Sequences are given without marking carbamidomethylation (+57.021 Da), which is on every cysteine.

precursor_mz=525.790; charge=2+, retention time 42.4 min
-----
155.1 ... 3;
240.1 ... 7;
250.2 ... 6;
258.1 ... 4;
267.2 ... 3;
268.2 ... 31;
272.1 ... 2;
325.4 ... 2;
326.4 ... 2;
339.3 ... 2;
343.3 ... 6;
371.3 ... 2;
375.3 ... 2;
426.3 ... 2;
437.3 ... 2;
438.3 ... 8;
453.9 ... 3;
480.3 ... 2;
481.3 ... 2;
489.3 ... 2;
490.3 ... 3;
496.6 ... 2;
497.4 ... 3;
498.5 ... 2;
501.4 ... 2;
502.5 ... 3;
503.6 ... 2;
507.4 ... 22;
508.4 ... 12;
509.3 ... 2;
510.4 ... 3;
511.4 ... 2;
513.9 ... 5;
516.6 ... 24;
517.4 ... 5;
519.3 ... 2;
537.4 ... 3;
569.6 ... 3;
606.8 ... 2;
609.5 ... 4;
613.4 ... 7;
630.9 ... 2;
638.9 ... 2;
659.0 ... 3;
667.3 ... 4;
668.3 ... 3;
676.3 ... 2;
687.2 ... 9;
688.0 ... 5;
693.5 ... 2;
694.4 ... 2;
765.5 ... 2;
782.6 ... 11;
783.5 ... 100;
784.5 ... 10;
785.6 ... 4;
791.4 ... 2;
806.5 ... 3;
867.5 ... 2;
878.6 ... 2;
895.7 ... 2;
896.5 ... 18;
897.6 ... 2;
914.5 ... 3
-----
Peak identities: 155.1 = y1, 268.2 = y2, 438.3 = b4, 497.4 = y4-NH3, 516.6 = precursor-H2O^2, 537.4 = b5, 613.4 = y5, 765.5 = b7-H2O, 783.5 = b7, 784.5 = b7+i, 896.5 = b8, 897.6 = b8+i
Best hit: VR(+10.01)GDVMDLK(+8.01)
How sure: high
Modified residues: a heavy SILAC label on R2 and a heavy SILAC label on K9 | Bond coverage: 4 of 8 | Protein: L-lactate dehydrogenase 1 (ldh1, A6QDL6) | Residues: 44-52 | Species: Staphylococcus aureus | Neutral mass: 1049.565 Da | Order not shown by the fragments: V1-D4, M6-D7

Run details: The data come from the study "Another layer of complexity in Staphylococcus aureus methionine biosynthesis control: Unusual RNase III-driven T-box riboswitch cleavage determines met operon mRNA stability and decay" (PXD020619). The material is from Staphylococcus aureus subsp. aureus str. Newman. Protein digestion was performed with trypsin. Fragmentation mode: CID. Fragments were measured at unit resolution, so match them within 0.5 m/z.